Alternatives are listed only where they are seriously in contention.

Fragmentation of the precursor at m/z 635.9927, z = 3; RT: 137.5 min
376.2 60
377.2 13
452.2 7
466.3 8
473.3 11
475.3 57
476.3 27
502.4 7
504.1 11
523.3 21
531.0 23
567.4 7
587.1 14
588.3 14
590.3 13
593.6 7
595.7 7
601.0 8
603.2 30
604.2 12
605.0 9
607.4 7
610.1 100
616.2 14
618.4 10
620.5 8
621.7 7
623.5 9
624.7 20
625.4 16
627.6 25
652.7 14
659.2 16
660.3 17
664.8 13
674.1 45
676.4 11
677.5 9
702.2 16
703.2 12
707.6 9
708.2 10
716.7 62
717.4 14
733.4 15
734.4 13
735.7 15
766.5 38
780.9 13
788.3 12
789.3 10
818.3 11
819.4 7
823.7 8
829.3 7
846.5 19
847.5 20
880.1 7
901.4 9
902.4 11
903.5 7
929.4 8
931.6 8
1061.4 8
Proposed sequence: [+42.0106]-AM[+15.9949]DQVNALC[+57.0215]EQLVK[+229.1629] - very high, 99%
Molecular formula: C77[13C]4H137N20[15N]O27S2; Organism: Homo sapiens; Neutral mass: 1904.956 Da; Order not shown by the fragments: A1-M2, D3-Q4, E10-Q11
Annotated peaks: 716.7: b12^2+ or y4; 376.2: y1; 475.3: y2; 603.2: b5; 702.2: y10^2+; 588.3: y3; 652.7: y9^2+; 717.4: b6; 377.2: y1 isotope; 604.2: b5 isotope; 788.3: b7; 504.1: b4; 901.4: b8; 1061.4: b9; 823.7: y12^2+

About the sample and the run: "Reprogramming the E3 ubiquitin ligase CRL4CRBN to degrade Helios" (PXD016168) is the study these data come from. Species sampled: Homo sapiens. The protease here was trypsin. Tandem mass spectra were obtained on Orbitrap Fusion Lumos by means of CID fragmentation. Expect fragment mass errors of up to 0.5 m/z.